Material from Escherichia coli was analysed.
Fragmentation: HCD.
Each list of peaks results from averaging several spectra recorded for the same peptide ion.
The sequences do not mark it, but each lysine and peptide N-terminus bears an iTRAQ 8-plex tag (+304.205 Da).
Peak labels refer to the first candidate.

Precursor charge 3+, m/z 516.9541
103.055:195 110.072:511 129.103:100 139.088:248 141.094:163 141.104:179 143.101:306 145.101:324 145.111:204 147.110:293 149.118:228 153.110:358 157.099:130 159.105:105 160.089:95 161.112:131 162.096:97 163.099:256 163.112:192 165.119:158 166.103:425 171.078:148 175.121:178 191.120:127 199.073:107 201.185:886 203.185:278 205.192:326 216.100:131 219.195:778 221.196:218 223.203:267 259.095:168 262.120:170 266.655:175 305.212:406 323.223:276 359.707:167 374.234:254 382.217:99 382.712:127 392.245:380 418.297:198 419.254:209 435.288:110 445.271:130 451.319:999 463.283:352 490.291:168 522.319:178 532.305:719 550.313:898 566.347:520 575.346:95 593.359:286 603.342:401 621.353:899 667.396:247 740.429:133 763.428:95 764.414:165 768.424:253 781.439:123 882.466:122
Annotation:
451.319: y1
621.353: b4
550.313: b3
532.305: b3-H2O
566.347: y2
305.212: cleaved tag
603.342: b4-H2O
392.245: b1
463.283: b2
593.359: a4
768.424: b5
667.396: y3
522.319: a3
764.414: y4-NH3
740.429: a5
445.271: b2-H2O
382.712: y4-NH3²⁺
781.439: y4
882.466: b6
435.288: a2
382.217: y4-H2O²⁺
763.428: y4-H2O
Top hit: SASAFNTDK
ID confidence: secure, 99%
Mods: only the fixed ones; Chemical formula: C53[13C]14H109N17[15N]2O22; Source protein: Glutamate--tRNA ligase (gltX, P04805); Order not fixed by the main ion series: none